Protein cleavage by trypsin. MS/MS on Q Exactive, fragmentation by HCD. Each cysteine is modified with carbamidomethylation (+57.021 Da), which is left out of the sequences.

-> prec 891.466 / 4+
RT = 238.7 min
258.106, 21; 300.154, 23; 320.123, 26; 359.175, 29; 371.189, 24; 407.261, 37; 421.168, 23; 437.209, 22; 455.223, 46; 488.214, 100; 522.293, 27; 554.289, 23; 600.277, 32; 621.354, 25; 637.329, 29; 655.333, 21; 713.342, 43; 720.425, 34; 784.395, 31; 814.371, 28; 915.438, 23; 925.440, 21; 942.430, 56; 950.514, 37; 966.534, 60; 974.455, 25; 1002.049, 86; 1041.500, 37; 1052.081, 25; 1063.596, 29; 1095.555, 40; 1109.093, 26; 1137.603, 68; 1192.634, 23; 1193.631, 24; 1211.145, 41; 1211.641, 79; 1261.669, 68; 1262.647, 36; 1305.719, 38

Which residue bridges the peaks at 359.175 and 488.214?
The spacing of 129.039 matches glutamate (E), whose residue mass is 129.043.

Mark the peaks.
{"488.214": "b_4", "1002.049": "y_18++", "1211.641": "y_22++ 13C", "1261.669": "y_23++", "1137.603": "y_21++", "966.534": "y_17++", "942.430": "b_8", "455.223": "int PQTQ", "1211.145": "y_22++", "1305.719": "y_11", "407.261": "y_3", "950.514": "y_8", "1041.500": "b_9", "720.425": "y_6", "1063.596": "y_9", "359.175": "b_3", "814.371": "b_7", "522.293": "y_4", "320.123": "int FGD", "1109.093": "y_20++", "621.354": "y_5", "1193.631": "y_10 13C", "371.189": "int IEQ", "1192.634": "y_10", "421.168": "int TFGD", "554.289": "int PQTQV", "300.154": "int GIE", "258.106": "int EQ", "655.333": "int PQTQVT"}

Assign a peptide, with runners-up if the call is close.
VQMEPQTQVTFGDVAGIEQAKLELTEVVDFLK
Estimated confidence: very high, 99%

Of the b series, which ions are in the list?
b3, b4, b7, b8 and b9.

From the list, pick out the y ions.
y3, y4, y5, y6, y8, y9, y10, y11, y17, y18, y20, y21, y22 and y23.

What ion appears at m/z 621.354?
Ion: y_5. m/z: 621.354. Corresponds to the last 5 residues (VDFLK), charge 1+.